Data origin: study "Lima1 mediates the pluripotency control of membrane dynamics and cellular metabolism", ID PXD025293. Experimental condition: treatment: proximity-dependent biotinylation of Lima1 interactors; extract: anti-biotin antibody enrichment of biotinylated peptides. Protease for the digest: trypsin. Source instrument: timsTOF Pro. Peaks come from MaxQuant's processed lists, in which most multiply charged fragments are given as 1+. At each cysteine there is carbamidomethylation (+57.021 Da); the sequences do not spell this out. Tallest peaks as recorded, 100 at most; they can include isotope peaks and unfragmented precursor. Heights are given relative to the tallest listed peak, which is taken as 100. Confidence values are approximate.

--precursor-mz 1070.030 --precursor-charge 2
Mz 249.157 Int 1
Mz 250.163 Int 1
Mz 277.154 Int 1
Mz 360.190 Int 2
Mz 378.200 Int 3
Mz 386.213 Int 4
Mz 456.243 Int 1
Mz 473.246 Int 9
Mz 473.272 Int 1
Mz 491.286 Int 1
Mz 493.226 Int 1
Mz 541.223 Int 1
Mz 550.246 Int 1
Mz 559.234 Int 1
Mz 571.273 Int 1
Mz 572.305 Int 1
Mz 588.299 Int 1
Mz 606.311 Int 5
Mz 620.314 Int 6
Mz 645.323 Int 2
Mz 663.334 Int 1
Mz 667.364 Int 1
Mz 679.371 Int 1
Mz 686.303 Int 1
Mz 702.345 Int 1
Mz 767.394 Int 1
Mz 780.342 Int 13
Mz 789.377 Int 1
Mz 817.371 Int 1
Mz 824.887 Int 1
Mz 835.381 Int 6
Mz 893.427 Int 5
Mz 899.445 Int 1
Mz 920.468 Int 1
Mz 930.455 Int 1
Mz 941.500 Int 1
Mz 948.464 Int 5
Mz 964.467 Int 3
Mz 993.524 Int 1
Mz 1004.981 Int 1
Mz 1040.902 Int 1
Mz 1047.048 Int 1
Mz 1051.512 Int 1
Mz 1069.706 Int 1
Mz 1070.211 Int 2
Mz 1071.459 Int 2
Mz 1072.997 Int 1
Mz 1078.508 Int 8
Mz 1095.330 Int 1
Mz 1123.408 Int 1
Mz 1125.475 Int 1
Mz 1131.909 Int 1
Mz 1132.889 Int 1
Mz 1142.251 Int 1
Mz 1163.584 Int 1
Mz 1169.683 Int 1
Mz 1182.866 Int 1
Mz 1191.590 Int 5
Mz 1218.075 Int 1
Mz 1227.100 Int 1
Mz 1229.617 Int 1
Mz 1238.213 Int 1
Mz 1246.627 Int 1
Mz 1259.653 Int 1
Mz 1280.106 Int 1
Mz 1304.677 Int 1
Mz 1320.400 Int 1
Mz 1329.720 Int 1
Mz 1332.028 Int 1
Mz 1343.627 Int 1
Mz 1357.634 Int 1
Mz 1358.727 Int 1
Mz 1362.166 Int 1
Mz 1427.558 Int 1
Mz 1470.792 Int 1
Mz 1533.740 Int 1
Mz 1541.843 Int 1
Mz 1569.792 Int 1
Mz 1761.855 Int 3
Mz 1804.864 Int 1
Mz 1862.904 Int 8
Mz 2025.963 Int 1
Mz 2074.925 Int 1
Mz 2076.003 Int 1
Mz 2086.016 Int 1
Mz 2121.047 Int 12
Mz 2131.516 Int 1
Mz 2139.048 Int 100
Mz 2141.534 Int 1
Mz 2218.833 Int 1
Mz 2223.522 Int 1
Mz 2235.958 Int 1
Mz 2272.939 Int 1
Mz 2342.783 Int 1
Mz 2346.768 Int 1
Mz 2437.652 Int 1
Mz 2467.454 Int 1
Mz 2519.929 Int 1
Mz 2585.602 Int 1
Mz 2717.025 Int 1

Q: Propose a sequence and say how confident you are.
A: LYTLDGGDIINALCFSPNR, probability 99%

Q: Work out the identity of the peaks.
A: a2 (249.157), b2 (277.154), b3-H2O (360.190), b3 (378.200), y3 (386.213), DIIN internal (456.243), y4 (473.246), b4-H2O (473.272), b4 (491.286), YTLD internal (493.226), b5-H2O (588.299), b5 (606.311), y5 (620.314), b6-H2O (645.323), b6 (663.334), b7-H2O (702.345), y6 (780.342), b8-H2O (817.371), y15^2 (824.887), b8 (835.381), y7 (893.427), a9 (920.468), b9-H2O (930.455), b9 (948.464), y8 (964.467), y18-NH3^2 (1004.981), y9 (1078.508), y10 (1191.590), b12 (1246.627), y11 (1304.677), y14 (1533.740), y16 (1761.855), y17 (1862.904), y18 (2025.963), parent (2139.048)

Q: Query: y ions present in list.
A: y3, y4, y5, y6, y7, y8, y9, y10, y11, y14, y15, y16, y17 and y18.

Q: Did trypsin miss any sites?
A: No missed cleavages.

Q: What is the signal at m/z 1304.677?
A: Ion: y11. m/z: 1304.677. Corresponds to the last 11 residues (IINALCFSPNR), charge 1+.

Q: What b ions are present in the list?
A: b2, b3, b4, b5, b6, b8, b9 and b12.